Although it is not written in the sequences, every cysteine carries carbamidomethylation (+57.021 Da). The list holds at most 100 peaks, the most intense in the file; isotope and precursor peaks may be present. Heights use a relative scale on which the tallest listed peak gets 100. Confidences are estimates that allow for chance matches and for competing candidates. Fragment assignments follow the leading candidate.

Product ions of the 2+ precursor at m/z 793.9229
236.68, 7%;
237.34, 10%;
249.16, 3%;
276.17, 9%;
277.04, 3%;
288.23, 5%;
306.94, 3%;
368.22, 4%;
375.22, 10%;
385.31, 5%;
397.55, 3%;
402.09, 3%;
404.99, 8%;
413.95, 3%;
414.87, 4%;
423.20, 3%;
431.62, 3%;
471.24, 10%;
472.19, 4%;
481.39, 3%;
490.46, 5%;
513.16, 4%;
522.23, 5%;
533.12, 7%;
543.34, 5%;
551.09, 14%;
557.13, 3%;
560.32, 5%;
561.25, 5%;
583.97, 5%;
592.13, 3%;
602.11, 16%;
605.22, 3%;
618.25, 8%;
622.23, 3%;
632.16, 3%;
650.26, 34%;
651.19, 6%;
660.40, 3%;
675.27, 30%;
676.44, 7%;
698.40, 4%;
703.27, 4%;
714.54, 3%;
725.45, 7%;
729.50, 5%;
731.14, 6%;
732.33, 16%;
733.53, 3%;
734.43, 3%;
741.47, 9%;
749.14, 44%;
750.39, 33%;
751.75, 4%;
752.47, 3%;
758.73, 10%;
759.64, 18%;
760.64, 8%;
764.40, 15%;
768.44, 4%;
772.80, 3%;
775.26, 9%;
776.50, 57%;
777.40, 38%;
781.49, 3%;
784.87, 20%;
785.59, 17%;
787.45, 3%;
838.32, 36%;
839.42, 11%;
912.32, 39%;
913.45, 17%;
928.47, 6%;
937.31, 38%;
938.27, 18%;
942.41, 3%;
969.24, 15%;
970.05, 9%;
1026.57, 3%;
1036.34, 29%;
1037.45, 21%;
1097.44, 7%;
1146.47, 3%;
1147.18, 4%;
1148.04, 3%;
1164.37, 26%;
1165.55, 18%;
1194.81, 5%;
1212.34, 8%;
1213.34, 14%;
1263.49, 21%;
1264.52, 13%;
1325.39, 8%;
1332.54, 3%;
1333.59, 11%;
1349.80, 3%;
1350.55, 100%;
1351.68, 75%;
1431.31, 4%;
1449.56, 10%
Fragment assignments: 375.22 (y3); 561.25 (y5); 618.25 (y6); 675.27 (y7); 838.32 (y8); 937.31 (y9); 1036.34 (y10); 1164.37 (y11); 1263.49 (y12); 1350.55 (y13); 1449.56 (y14); 423.20 (b4); 551.09 (b5); 650.26 (b6); 749.14 (b7); 912.32 (b8); 969.24 (b9); 1026.57 (b10); 1097.44 (b11); 1212.34 (b12); 1325.39 (b13); 1146.47 (y11-H2O); 1332.54 (y13-H2O); 1333.59 (y13-NH3); 404.99 (b4-H2O); 533.12 (b5-H2O); 731.14 (b7-H2O); 732.33 (b7-NH3); 622.23 (a6); 784.87 (precursor-H2O++); 785.59 (precursor-NH3++); 651.19 (b6 isotope); 676.44 (y7 isotope); 839.42 (y8 isotope); 913.45 (b8 isotope); 938.27 (y9 isotope); 970.05 (b9 isotope); 1037.45 (y10 isotope); 1165.55 (y11 isotope); 1264.52 (y12 isotope); 1351.68 (y13 isotope)
Likeliest peptide: HVSVQVVYGGADISR
Conf.: confident, 99%
Mods: none
Formula: C69H111N21O22
Theoretical neutral mass: 1585.8213 Da
Share of listed intensity explained: 64%
Bond coverage: 13 of 14
Observed mass: 1585.831 Da
Stretches of unproven order: S14-R15

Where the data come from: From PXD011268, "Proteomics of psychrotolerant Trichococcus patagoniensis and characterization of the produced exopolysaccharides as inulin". Species of origin: Trichococcus patagoniensis. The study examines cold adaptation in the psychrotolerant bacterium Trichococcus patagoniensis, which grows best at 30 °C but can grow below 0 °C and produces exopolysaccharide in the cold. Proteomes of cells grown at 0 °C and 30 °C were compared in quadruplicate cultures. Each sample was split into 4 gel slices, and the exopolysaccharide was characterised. Proteins were proteolysed with trypsin. For these measurements the instrument was LTQ Orbitrap and fragmentation was done by CID. Low-resolution MS/MS; allow 0.5 m/z on fragment masses.